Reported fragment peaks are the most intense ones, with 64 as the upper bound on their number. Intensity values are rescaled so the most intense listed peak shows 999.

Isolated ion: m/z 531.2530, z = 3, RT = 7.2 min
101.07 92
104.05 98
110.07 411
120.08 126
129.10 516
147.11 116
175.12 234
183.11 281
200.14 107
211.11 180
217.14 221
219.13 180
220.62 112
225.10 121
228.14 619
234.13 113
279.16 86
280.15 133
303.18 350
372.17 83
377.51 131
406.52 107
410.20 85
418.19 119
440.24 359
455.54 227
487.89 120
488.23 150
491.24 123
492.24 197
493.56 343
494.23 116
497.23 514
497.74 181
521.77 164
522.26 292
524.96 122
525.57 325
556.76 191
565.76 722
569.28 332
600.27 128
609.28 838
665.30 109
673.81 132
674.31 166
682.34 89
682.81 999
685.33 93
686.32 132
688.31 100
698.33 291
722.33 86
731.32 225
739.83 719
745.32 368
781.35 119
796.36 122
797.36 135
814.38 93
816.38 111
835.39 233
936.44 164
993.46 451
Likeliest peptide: LNFSHGTHEEHGAR (0.99)
Theoretical neutral mass: 1590.7288 Da | Matched intensity: 67% | Source protein: Pyruvate kinase (DEACI_2592, A0A8S0WZE6) | Taxon: Acididesulfobacillus acetoxydans | Precursor neutral mass: 1590.737 Da | Stretches of unproven order: none
Interpreted peaks: [(110.07, "immonium H"), (120.08, "immonium F"), (175.12, "y1"), (200.14, "a2"), (211.11, "b2-NH3"), (220.62, "y4 2+"), (225.10, "int SH"), (228.14, "b2"), (303.18, "y3"), (372.17, "int FSH"), (406.52, "y11 3+"), (418.19, "y7 2+"), (440.24, "y4"), (455.54, "y12 3+"), (488.23, "y9-H2O 2+"), (493.56, "y13 3+"), (497.23, "y9 2+"), (525.57, "precursor-NH3 3+"), (556.76, "y10-H2O 2+"), (565.76, "y10 2+"), (569.28, "y5"), (600.27, "y11-H2O 2+"), (609.28, "y11 2+"), (673.81, "b12 2+"), (674.31, "b12 2+ isotope"), (682.81, "y12 2+"), (698.33, "y6"), (731.32, "y13-NH3 2+"), (739.83, "y13 2+"), (835.39, "y7"), (936.44, "y8"), (993.46, "y9")]

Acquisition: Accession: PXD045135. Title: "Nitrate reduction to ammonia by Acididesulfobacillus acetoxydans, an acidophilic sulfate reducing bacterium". In terms of species, the sample is from Acididesulfobacillus acetoxydans. Sample details: strain: DSM 29876; material: cells; medium: anoxic basal medium with glycerol and yeast extract; time: mid-exponential phase; treatment: sulfate as electron acceptor (20 mM sulfate). Peptides were produced with trypsin as the protease. These are HCD spectra acquired on Orbitrap Exploris 480.